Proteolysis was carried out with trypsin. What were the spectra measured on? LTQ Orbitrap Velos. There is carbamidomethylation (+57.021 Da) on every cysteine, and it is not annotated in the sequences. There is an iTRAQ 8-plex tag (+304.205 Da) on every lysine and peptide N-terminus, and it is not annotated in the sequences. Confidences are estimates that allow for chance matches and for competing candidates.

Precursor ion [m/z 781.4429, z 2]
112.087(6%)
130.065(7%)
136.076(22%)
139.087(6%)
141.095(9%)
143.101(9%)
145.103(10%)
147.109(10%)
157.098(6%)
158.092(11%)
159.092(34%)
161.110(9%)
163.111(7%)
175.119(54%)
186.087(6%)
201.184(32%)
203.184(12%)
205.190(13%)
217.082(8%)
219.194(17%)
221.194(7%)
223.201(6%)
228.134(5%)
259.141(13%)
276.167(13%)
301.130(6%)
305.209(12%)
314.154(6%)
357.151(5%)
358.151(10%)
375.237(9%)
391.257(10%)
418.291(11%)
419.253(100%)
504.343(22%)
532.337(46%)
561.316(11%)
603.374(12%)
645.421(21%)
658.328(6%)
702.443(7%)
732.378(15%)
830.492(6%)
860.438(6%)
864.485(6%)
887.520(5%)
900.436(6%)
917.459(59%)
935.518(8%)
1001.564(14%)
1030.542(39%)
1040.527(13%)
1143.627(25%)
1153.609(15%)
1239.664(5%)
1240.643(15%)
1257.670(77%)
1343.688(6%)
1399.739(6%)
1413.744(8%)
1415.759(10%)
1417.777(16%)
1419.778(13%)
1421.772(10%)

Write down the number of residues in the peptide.
The peptide has 11 residues.

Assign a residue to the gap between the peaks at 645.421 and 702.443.
The two peaks differ by 57.022; this matches glycine (G), residue mass 57.021.

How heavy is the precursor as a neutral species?
1560.871 Da, which is the difference m/z − 1.00728 multiplied by 2.

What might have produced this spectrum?
NLLGQGNWVTR
Certainty: almost certain, 99%

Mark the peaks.
y1 175.119 | y2 276.167 | y3 375.237 | y4 561.316 | y6 732.378 | y7 860.438 | y8 917.459 | y9 1030.542 | y10 1143.627 | b1 419.253 | b2 532.337 | b3 645.421 | b4 702.443 | b5 830.492 | b6 887.520 | b7 1001.564 | y1-NH3 158.092 | y2-NH3 259.141 | y5-NH3 658.328 | y8-NH3 900.436 | a1 391.257 | a2 504.343 | internal GQ 186.087 | internal NW 301.130 | internal GQGN 357.151 | internal GNW 358.151 | imm. R-NH3 112.087 | imm. W 159.092

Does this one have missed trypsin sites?
No.

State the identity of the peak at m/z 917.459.
Peak m/z 917.459 -> y8: the last 8 residues (GQGNWVTR), charge 1+.